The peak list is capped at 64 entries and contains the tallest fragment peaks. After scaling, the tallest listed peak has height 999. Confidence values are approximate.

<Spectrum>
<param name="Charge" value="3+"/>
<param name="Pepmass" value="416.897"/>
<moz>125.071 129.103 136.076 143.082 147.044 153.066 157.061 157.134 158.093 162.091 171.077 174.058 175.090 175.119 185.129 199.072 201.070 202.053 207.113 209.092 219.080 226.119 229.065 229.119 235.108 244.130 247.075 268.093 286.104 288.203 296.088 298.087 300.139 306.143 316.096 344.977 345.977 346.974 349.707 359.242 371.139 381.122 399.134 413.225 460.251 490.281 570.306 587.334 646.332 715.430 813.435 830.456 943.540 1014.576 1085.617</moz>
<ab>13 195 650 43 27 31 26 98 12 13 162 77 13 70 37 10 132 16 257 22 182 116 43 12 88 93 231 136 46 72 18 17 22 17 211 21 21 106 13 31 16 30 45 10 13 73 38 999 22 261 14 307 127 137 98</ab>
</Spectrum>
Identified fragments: y1 +R = 175.119, y2 +I = 288.203, y3 +A = 359.242, y4 +M = 490.281, y5 +P = 587.334, y6 +K = 715.430, y7 +D = 830.456, y8 +L = 943.540, y9 +A = 1014.576, y10 +A = 1085.617, b2 +YA = 235.108, b3 +A = 306.143, y1-NH3 = 158.093, y5-NH3 = 570.306, y6-NH3²⁺ = 349.707, y7-NH3 = 813.435, a2 = 207.113, int. AA = 143.082, int. AL-CO = 157.134, int. AL = 185.129, int. LD = 229.119, int. DK = 244.130, int. PMA = 300.139, int. PMAI = 413.225, Y immonium = 136.076
ID: YAALDKPMAIR [firm, 99%]
Mods: none; Elemental formula: C56H93N15O15S; Calculated monoisotopic mass: 1247.6696 Da; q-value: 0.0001; Protein: Spectrin alpha chain isoform X1 (LOC113494614, A0A7E5VKL6); Position in protein: 770-780; Order not fixed by the main ion series: none

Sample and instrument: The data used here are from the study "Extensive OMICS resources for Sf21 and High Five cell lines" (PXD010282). Species in the dataset: Spodoptera frugiperda and Trichoplusia ni. Conditions of this sample: strain: High Five; material: cells; extract: tryptic peptides, high pH reversed-phase prefractionated; method: MaxQuant Andromeda peak list, HCD FTMS. Digestion protease: trypsin. These are deconvoluted peaks, so an ion of higher charge, the precursor included, can appear at its 1+ m/z.